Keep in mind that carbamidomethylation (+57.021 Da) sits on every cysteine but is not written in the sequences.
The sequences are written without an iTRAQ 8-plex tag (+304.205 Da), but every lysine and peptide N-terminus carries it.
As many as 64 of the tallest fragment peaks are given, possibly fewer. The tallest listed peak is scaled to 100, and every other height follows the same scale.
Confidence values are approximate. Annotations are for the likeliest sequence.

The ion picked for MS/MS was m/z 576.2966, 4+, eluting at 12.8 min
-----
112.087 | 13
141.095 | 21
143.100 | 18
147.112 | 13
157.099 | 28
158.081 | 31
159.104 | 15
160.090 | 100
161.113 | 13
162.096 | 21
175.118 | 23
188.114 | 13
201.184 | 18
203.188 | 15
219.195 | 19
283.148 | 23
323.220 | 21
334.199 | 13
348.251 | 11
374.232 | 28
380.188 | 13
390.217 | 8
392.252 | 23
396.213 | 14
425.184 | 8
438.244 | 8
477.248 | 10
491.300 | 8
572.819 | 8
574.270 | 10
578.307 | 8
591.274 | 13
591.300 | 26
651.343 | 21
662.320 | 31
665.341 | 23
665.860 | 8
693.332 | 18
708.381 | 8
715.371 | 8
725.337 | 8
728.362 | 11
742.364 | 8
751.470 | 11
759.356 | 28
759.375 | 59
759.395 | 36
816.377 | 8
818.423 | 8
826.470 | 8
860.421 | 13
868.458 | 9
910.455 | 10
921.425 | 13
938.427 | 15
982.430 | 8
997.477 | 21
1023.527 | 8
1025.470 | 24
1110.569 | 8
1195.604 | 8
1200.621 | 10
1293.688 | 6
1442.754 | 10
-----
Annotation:
175.12: y1 +R
390.22: y3 +QS
477.25: y4 +S
591.27: y5 +N
662.32: y6 +A
759.38: y7 +P
380.19: y7++
860.42: y8 +T
392.25: b1 +S
1200.62: b9
665.34: b10++ +E
1442.75: b11 +L
112.09: immonium R-NH3
Suggested sequence: SPPREGSQGELTPANSQSR (prob. 99%)
Modified residues: only the fixed ones
Elemental formula: C87[13C]7H156N31[15N]O35
Calculated mass: 2301.1616 Da
Precursor error: -1.9 ppm
Backbone bonds with an ion: 10 of 18
Protein: COP9 signalosome complex subunit 1 (Gps1, Q99LD4)
Precursor neutral mass: 2301.157 Da
Order not shown by the fragments: P2-G9, Q17-S18

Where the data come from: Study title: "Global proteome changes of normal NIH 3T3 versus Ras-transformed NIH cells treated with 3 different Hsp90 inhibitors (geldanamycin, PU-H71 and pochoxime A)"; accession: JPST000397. The sample derives from Mus musculus. Recorded for this sample: material: cultured fibroblast cells; time: 24 h treatment; medium: DMEM with 10% fetal bovine serum; mixed in run: normal NIH-3T3 and Ras-transformed NIH-3T3 cells treated with vehicle (DMSO), geldanamycin, PU-H71 or pochoxime A. The digesting enzyme was trypsin. Acquisition instrument: TripleTOF 5600.